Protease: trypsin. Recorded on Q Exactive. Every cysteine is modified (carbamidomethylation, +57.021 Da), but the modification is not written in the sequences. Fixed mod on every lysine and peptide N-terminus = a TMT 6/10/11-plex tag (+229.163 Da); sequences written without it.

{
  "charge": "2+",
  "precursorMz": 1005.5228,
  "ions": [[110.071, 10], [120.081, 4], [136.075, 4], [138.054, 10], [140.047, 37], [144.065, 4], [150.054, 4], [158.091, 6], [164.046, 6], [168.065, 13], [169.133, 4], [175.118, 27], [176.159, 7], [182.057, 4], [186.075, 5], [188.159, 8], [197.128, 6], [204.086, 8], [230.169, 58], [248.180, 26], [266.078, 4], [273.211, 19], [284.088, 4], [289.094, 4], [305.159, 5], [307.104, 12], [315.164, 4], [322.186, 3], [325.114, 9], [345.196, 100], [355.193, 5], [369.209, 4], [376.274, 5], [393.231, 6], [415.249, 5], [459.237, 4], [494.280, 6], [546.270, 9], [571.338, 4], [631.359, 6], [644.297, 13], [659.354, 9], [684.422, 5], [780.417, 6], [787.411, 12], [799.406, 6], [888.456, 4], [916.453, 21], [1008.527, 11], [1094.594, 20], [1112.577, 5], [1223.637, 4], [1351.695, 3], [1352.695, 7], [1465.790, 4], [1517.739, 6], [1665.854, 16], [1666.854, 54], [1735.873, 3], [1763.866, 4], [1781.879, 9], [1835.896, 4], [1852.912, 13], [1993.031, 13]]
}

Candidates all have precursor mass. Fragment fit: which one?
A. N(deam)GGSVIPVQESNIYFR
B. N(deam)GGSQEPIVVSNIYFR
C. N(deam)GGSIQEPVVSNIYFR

C

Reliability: 99%
Fragment annotation: y1 +R at 175.118, y2 +F at 322.186, y6 at 799.406, y9 +PVV at 1094.594, y10 +E at 1223.637, y11 +Q at 1351.695, y15 at 1665.854, b1 +N(deam) at 345.196, b3 +GG at 459.237, b4 +S at 546.270, b5 +I at 659.354, b6 +Q at 787.411, b7 +E at 916.453, b9 +PV at 1112.577, y1-NH3 at 158.091, y2-NH3 at 305.159, a5 at 631.359, a7 at 888.456, int(SNI) at 315.164, imm F at 120.081, imm Y at 136.075, cleaved tag at 230.169